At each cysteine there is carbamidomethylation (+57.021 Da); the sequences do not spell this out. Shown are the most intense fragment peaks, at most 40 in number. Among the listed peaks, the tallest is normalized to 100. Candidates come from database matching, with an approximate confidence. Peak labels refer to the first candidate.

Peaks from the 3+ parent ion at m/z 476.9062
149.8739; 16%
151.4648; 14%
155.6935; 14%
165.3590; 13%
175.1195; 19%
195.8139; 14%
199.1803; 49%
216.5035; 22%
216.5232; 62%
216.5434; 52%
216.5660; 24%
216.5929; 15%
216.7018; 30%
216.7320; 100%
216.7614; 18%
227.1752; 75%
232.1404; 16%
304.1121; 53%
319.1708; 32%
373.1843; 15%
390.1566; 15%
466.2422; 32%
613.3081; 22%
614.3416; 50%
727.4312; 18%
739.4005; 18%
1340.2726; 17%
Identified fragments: 175.1195 = y_1, 232.1404 = y_2, 319.1708 = y_3, 466.2422 = y_4, 613.3081 = y_5
Hits:
  GWRDVTTFFSGR (prob. 90%)
Modifications: none | Precursor error: +1.5 ppm | Bond coverage: 5 of 11 | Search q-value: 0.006 | Protein's organism: Bos taurus | Neutral mass: 1427.697 Da | Stretches of unproven order: G1-T7

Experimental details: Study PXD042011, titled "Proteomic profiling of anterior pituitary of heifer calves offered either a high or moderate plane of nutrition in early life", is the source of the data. This one is from Bos taurus. The sample: material: anterior pituitary; time: 21 weeks of age. Proteins were digested with trypsin. Instrument and fragmentation method: Q Exactive HF, HCD.